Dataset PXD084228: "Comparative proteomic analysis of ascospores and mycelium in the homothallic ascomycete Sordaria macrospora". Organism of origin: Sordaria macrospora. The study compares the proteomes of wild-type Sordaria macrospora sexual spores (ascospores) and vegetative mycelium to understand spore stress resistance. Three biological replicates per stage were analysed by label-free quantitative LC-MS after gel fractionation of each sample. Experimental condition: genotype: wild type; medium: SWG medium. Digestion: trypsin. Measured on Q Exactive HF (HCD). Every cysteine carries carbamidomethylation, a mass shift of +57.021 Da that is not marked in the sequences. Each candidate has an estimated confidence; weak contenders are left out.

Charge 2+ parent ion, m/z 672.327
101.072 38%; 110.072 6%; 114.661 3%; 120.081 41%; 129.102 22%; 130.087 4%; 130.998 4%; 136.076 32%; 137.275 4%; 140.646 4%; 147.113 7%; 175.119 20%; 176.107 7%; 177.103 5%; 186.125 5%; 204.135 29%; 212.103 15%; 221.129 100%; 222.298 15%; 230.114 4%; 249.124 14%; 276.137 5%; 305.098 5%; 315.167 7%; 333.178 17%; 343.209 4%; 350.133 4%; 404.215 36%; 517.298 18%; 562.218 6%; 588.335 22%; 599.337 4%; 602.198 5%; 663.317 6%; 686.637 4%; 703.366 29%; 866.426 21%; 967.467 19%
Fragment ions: {"y1": 147.113, "y2": 204.135, "y3": 333.178, "y4": 404.215, "y5": 517.298, "y6": 588.335, "y7": 703.366, "y8": 866.426, "y9": 967.467, "b2": 249.124, "y1-H2O": 129.102, "y1-NH3": 130.087, "y2-H2O": 186.125, "y3-H2O": 315.167, "a2": 221.129, "precursor-H2O^2": 663.317, "internal QT-H2O": 212.103, "internal QT": 230.114, "internal FQ": 276.137, "internal YN[Deamidated]A": 350.133, "Q immonium": 101.072, "F immonium": 120.081, "Y immonium": 136.076}
Leading candidate: TFQTYN[Deamidated]AIAEGK [firm, 99%]
Modified residues: deamidation on N6
Formula: C60H90N14O21
Monoisotopic mass: 1342.6405 Da
Bond coverage: 10 of 11
Protein's organism: Sordaria macrospora
Precursor neutral mass: 1342.639 Da